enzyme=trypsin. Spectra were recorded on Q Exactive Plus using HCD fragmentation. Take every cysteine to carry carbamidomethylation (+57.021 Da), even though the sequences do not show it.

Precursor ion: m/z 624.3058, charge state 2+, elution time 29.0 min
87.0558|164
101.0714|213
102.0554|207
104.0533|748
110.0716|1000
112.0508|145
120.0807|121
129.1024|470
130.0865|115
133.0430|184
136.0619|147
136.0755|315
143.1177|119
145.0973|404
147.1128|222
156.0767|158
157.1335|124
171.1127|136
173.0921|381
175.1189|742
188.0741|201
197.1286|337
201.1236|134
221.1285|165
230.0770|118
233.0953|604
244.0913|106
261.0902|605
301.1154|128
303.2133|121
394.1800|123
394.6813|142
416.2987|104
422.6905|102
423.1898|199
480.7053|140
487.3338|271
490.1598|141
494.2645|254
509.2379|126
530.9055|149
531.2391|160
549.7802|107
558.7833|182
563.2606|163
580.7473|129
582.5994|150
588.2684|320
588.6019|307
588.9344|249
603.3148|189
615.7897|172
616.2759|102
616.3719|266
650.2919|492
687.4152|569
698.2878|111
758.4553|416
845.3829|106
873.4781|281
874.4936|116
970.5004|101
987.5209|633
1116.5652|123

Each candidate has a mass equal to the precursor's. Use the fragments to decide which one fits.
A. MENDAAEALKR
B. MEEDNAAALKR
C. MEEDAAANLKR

Candidate A: MENDAAEALKR. Matches (b and y ions) = 14 for A, 9 for B and 8 for C.

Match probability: 99%
Identified fragments: {"N immonium": 87.0558, "E immonium": 102.0554, "M immonium": 104.0533, "y1": 175.1189, "internal-ND": 230.0770, "a2": 233.0953, "internal-EN": 244.0913, "b2": 261.0902, "internal-NDA": 301.1154, "y2": 303.2133, "y3": 416.2987, "y4": 487.3338, "b4": 490.1598, "y9^2": 494.2645, "y10-H2O^2": 549.7802, "y10^2": 558.7833, "prec-NH3^2": 615.7897, "y5": 616.3719, "y6": 687.4152, "y7": 758.4553, "y8": 873.4781, "y9-NH3": 970.5004, "y9": 987.5209, "y10": 1116.5652}